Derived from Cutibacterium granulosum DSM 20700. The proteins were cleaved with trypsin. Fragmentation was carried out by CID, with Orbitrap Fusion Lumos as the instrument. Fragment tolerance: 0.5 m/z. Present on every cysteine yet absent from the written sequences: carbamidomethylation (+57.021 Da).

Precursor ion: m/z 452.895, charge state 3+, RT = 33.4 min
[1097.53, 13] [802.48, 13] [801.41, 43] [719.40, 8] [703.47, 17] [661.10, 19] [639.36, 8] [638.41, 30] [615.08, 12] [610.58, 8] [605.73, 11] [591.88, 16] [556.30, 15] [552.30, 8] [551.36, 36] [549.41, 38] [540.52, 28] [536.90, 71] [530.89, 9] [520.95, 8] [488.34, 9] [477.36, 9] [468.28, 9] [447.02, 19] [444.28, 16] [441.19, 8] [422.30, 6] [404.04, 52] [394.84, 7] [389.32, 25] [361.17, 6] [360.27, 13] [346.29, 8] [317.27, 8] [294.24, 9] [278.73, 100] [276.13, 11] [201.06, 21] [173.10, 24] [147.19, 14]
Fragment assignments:
- 147.19: y(1) +K
- 317.27: y(3) +GL
- 551.36: y(5) +FS
- 638.41: y(6) +S
- 801.41: y(7) +Y
- 610.58: y(10)^2 +RFD
- 294.24: b(2) +HR
- 441.19: b(3) +F
- 556.30: b(4) +D
- 278.73: b(4)^2
- 719.40: b(5) +Y
- 360.27: b(5)^2
- 404.04: b(6)^2 +S
- 477.36: b(7)^2 +F
- 520.95: b(8)^2 +S
- 1097.53: b(9) +G
- 549.41: b(9)^2
- 605.73: b(10)^2 +L
- 394.84: b(6)-H2O^2
- 468.28: b(7)-H2O^2
- 540.52: b(9)-H2O^2
- 276.13: y(5)^2 or b(2)-H2O
- 447.02: parent-H2O^3
- 552.30: y(5) 13C
- 639.36: y(6) 13C
- 802.48: y(7) 13C
ID: HRFDYSFSGLK
Probability correct: 99%
Competing matches: none
Mods: none
Explained intensity: 67%
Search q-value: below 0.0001
Observed mass: 1355.663 Da
Stretches of unproven order: none